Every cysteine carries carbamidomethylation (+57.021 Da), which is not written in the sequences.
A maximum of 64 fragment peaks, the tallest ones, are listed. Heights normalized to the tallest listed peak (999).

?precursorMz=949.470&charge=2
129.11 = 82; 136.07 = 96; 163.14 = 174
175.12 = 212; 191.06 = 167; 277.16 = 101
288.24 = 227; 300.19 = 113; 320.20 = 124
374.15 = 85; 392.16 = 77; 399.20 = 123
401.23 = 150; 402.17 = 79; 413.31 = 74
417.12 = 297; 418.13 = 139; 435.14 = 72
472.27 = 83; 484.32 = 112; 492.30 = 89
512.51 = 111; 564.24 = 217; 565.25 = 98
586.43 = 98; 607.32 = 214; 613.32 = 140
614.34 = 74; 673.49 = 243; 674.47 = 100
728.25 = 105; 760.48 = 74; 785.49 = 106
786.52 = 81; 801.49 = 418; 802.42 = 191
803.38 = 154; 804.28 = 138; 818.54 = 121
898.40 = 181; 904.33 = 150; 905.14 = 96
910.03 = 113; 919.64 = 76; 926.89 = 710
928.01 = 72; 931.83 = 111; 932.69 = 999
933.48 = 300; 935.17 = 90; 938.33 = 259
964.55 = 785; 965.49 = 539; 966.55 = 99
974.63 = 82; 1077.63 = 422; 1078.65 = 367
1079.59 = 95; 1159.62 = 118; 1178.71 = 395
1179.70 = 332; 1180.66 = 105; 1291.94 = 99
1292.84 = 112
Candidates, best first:
- (carb)-FEDGDLTLYQSNAILR: 0.75
Matched peaks: imm Y = 136.07 | a1+ = 163.14 | y1+ = 175.12 | b1+ = 191.06 | y2+ = 288.24 | b2+ = 320.20 | y3+ = 401.23 | b3-H2O+ = 417.12 | b3+ = 435.14 | y4+ = 472.27 | b4+ = 492.30 | y5+ = 586.43 | b5+ = 607.32 | y6+ = 673.49 | y6+ 13C = 674.47 | y7+ = 801.49 | y7+ 13C = 802.42 | y8+ = 964.55 | y8+ 13C = 965.49 | y9+ = 1077.63 | y9+ 13C = 1078.65 | y10+ = 1178.71 | y10+ 13C = 1179.70

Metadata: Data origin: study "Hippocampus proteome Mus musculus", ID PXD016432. The biological material was derived from Mus musculus. Protease: trypsin. Setup: Orbitrap Fusion ETD, HCD. Fragment m/z values are accurate only to about 0.5.